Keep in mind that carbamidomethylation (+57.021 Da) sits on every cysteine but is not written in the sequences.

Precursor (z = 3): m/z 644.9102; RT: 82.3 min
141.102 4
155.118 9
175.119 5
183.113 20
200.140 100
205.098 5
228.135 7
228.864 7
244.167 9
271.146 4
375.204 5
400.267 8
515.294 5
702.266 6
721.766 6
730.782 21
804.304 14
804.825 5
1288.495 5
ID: NLFGDDS(+79.97)DDDDEDRPK
Assignment confidence: probable
Modifications: phosphorylation on S7; Formula: C74H110N21O38P; Mass error: +1.5 ppm; Intensity explained: 69%; Cleavages seen: 5 of 15; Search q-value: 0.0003; Protein match: IWS1-like protein (F13B12.1, Q19375); Residues: 146-161; Neutral mass: 1931.709 Da; Order not fixed by the main ion series: N1-L2, G4-E12, P15-K16
Fragment annotation: 200.140 = a2 | 205.098 = FG internal | 228.135 = b2 | 244.167 = y2 | 375.204 = b3 | 400.267 = y3 | 515.294 = y4 | 702.266 = y12-H3PO4++ | 730.782 = y13-H3PO4++ | 1288.495 = y11-H3PO4

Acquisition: Sample source (organism): Caenorhabditis elegans. Sample conditions: material: whole animals, neuronal proteins labelled by TurboID; genotype: pan-neuronal pkc-1(A160E) gain of function; pan-neuronal TurboID; time: young adult; extract: streptavidin-enriched proteins, phosphopeptides. Digestion protease: trypsin. MS instrument: Q Exactive HF | fragmentation: HCD.